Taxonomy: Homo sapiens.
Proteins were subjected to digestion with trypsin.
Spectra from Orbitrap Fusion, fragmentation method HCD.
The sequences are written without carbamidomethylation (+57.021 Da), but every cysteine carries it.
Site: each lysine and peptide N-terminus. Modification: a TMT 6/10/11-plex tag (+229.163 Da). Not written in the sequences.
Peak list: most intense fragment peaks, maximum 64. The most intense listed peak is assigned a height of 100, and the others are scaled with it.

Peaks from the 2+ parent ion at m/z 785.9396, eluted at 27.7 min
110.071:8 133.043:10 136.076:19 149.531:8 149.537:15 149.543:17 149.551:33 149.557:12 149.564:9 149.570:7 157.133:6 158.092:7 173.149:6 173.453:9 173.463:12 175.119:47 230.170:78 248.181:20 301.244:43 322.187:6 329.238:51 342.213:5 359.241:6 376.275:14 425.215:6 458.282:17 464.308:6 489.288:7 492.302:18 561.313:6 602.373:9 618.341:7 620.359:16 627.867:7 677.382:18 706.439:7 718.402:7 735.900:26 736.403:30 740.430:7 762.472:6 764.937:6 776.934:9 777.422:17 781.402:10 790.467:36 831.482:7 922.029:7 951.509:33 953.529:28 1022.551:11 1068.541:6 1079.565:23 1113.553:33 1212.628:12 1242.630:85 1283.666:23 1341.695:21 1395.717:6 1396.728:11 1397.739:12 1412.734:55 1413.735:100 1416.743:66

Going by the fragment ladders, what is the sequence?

Precursor at m/z 785.9396 and 2+, hence neutral mass 1569.865 Da.

For the y series, read from the C-terminus and start from water plus a proton (19.018):
y1 175.119: +156.101 = R
y3 359.241: +184.122 = a gap that fits A + L/I (order open)
y5 618.341: +259.100 = a gap that fits C(+57.02) + V, or M + Q (order open)
y6 781.402: +163.061 = Y
y8 951.509: +170.107 = a gap that fits A + V, or G + L/I (order open)
y9 1079.565: +128.056 = Q
y10 1242.630: +163.065 = Y
The gap from the last y ion to the whole peptide (MH+) is 328.24, which corresponds to V with the terminal +229.16

From the N-terminus, the b series, with one proton (1.007) as its origin:
b1 329.238: +328.231 = V with the terminal +229.16
b2 492.302: +163.064 = Y
b3 620.359: +128.057 = Q
b4 677.382: +57.023 = G
b5 790.467: +113.085 = L/I
b6 953.529: +163.062 = Y
b7 1113.553: +160.024 = C(+57.02)
b8 1212.628: +99.075 = V
b9 1283.666: +71.038 = A
The gap from the last b ion to the whole peptide (MH+, less water) is 269.20, which corresponds to a gap that fits L/I + R (order open)

The complement of y 175.119 lies 113.09 from b 1283.666: L/I

The spectrum matches VYQGLYCVAIR, whose calculated mass is 1569.854 Da. The masses do not tell L from I, so that choice is not read from the ladders.

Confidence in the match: 90%
Fragment ions: 133.04 imm C(cam), 136.08 imm Y, 158.09 y1-NH3, 175.12 y1, 230.17 cleaved tag, 301.24 a1, 329.24 b1, 342.21 y3-NH3, 359.24 y3, 464.31 a2, 492.30 b2, 618.34 y5, 620.36 b3, 677.38 b4, 762.47 a5, 776.93 p-H2O^2, 777.42 p-NH3^2, 781.40 y6, 790.47 b5, 951.51 y8, 953.53 b6, 1079.57 y9, 1113.55 b7, 1212.63 b8, 1242.63 y10, 1283.67 b9